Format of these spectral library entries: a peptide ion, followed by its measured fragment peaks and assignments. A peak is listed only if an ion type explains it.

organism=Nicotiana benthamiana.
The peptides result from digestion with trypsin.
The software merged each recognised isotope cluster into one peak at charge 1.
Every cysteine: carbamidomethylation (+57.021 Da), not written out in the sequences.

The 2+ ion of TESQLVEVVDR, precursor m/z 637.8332
101.071;62 = Q immonium
102.055;34 = E immonium
158.092;19 = y1-17
175.119;329 = y1
189.087;23 = internal ES-28
198.087;26 = internal SQ-18
199.072;34 = internal ES-18
201.123;40 = internal VE-28
203.103;659 = a2
213.087;21 = b2-18
216.098;335 = internal SQ
217.082;26 = internal ES
229.118;32 = internal VE
231.098;661 = b2
290.146;80 = y2
300.119;66 = b3-18
318.129;71 = b3
329.182;143 = internal SQL
341.218;999 = internal QLV
372.186;25 = y3-17
389.214;110 = y3
428.178;129 = b4-18
429.161;20 = b4-17
446.188;62 = b4
470.262;54 = y8-18^2+
488.283;233 = y4
531.277;24 = a5
541.261;66 = b5-18
559.273;126 = b5
599.315;60 = y5-18
617.326;693 = y5
716.394;978 = y6
829.478;701 = y7
940.511;78 = y8-17
957.538;142 = y8
1027.547;31 = y9-17
1044.569;874 = y9
Conf.: very high, 99%

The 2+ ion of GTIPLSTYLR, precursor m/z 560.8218
136.076;89 = Y immonium
141.066;28 = b2-18
159.076;29 = b2
173.129;10 = internal LS-28
175.119;48 = y1
183.149;220 = internal IP-28
201.124;12 = internal LS
211.144;103 = internal IP
244.166;23 = a3
254.150;130 = b3-18
298.176;18 = internal PLS
451.267;13 = y3
552.314;40 = y4
639.346;377 = y5
752.430;139 = y6
831.473;12 = y7-18
849.483;999 = y7
962.567;17 = y8
Conf.: very high, 99%

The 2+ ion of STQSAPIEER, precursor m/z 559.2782
101.071;256 = Q immonium
102.055;13 = E immonium
112.087;17 = R-17 immonium
141.066;12 = internal SA-18
158.092;23 = y1-17
159.076;22 = internal SA
161.092;124 = a2
171.076;185 = b2-18
175.119;146 = y1
183.149;24 = internal PI-28
188.103;26 = internal QS-28
189.087;114 = b2
198.087;53 = internal QS-18
211.144;13 = internal PI
212.103;14 = internal TQ-18
216.098;57 = internal QS
230.113;54 = internal TQ
287.135;30 = y2-17
299.135;116 = b3-18
304.161;149 = y2
317.145;23 = b3
340.185;21 = internal PIE
386.167;52 = b4-18
404.177;26 = b4
433.204;67 = y3
457.203;30 = b5-18
546.288;27 = y4
625.331;11 = y5-18
626.315;19 = y5-17
643.341;999 = y5
714.378;234 = y6
783.400;15 = y7-18
801.410;615 = y7
911.458;116 = y8-18
912.442;71 = y8-17
929.469;179 = y8
Conf.: very high, 99%

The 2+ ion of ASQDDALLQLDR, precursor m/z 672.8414
101.071;592 = Q immonium
112.087;28 = R-17 immonium
131.082;146 = a2
141.066;82 = b2-18
157.134;29 = internal AL-28
158.092;70 = y1-17
159.076;178 = b2
175.119;439 = y1
185.128;23 = internal AL
198.087;40 = internal SQ-18
199.180;57 = internal LL-28
201.123;32 = internal LD-28
216.098;130 = internal SQ
227.175;37 = internal LL
229.118;29 = internal LD
242.150;31 = internal LQ
244.093;140 = internal QD
269.124;87 = b3-18
290.146;198 = y2
300.155;37 = internal DAL
302.098;58 = internal DDA
331.125;75 = internal SQD
359.119;78 = internal QDD
385.135;60 = b4-17
402.162;53 = b4
403.230;332 = y3
415.182;28 = internal DDAL
430.157;25 = internal QDDA
446.152;32 = internal SQDD
499.178;121 = b5-18
500.162;28 = b5-17
513.278;58 = y4-18
514.262;57 = y4-17
517.189;68 = b5
531.289;724 = y4
570.216;53 = b6-18
588.226;33 = b6
644.373;999 = y5
683.299;24 = b7-18
701.311;37 = b7
757.457;685 = y6
828.494;485 = y7
943.521;561 = y8
1040.539;23 = y9-18
1058.548;919 = y9
1168.596;254 = y10-18
1169.581;100 = y10-17
1186.605;109 = y10
Conf.: very high, 99%

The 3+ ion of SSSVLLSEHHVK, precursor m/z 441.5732
102.055;515 = E immonium
110.072;241 = H immonium
129.102;740 = y1-18
130.086;294 = y1-17
147.076;943 = a2
147.113;471 = y1
157.061;99 = b2-18
159.113;651 = internal SV-28
169.097;48 = internal SV-18
173.129;57 = internal LS-28
175.071;510 = b2
185.165;187 = internal VL-28
187.108;578 = internal SV
199.181;237 = internal LL-28
201.123;46 = internal LS
213.160;122 = internal VL
227.175;74 = internal LL
237.134;72 = internal HV
244.093;245 = b3-18
246.181;130 = y2
256.129;127 = internal SSV-18
274.139;60 = internal SSV
282.181;50 = internal SVL-18
300.192;278 = internal SVL
343.161;46 = b4-18
354.140;25 = internal SEH
365.229;50 = y3-18
368.689;35 = y6^2+
383.240;270 = y3
387.224;45 = internal SSVL
416.226;44 = y7-18^2+
425.232;127 = y7^2+
491.199;78 = internal SEHH
520.299;220 = y4
531.309;66 = y9^2+
631.331;29 = y5-18
649.341;98 = y5
736.374;999 = y6
849.457;632 = y7
944.531;82 = y8-18
962.542;874 = y8
1148.642;93 = y10
Conf.: very high, 99%